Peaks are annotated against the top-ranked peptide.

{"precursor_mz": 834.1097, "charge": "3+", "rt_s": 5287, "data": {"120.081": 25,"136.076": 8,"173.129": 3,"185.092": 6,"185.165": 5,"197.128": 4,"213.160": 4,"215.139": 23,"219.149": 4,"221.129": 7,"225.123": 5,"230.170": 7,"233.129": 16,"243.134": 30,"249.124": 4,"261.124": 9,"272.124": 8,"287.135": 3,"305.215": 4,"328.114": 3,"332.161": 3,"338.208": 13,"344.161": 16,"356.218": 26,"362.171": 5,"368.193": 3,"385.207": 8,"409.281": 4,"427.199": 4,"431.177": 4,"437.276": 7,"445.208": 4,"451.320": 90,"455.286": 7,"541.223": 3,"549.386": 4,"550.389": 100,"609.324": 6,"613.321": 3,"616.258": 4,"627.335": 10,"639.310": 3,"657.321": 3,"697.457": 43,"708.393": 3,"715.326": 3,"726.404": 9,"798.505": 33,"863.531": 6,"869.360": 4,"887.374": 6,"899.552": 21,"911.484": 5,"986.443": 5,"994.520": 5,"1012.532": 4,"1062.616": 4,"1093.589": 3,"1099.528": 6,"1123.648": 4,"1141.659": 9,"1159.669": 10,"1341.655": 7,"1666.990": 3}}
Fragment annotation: [(451.320, "y1"), (550.389, "y2"), (697.457, "y3"), (798.505, "y4"), (899.552, "y5"), (1062.616, "y6"), (1159.669, "y7"), (243.134, "b2"), (356.218, "b3"), (455.286, "b4"), (627.335, "b6"), (726.404, "b7"), (911.484, "b9"), (1012.532, "b10"), (1341.655, "b13"), (1141.659, "y7-H2O"), (225.123, "b2-H2O"), (338.208, "b3-H2O"), (437.276, "b4-H2O"), (609.324, "b6-H2O"), (708.393, "b7-H2O"), (994.520, "b10-H2O"), (1093.589, "b11-H2O"), (215.139, "a2"), (185.165, "internal LV-CO"), (213.160, "internal LV"), (221.129, "internal TF-CO"), (233.129, "internal PY-CO"), (249.124, "internal TF"), (261.124, "internal PY"), (272.124, "internal VGD"), (287.135, "internal GQT"), (328.114, "internal DDP"), (344.161, "internal PYT-H2O"), (362.171, "internal PYT"), (385.207, "internal LVGD"), (431.177, "internal TVDD"), (120.081, "F immonium"), (136.076, "Y immonium"), (305.215, "cleaved tag")]
Peptide: EILVGDVGQTVDDPYTTFVK(+304.21)
Confidence: 99%
Modified residues: a TMTpro tag on K20
Molecular formula: C107[13C]7H179N23[15N]2O37
Precursor mass error: +0.1 ppm
Explained intensity: 86%
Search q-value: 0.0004
Neutral mass: 2499.307 Da
Stretches of unproven order: E1-I2, G5-D6, G8-Q9, V11-D13

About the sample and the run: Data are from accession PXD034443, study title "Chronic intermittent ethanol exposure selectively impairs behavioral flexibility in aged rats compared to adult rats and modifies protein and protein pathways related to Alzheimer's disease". The specimen is from Rattus norvegicus. The sample: material: hippocampus; time: young adult (8 weeks old at start); tmt mix: ethanol gavage and water gavage rats; fraction: 15. Peptides were generated by digestion with trypsin. Run on Q Exactive HF.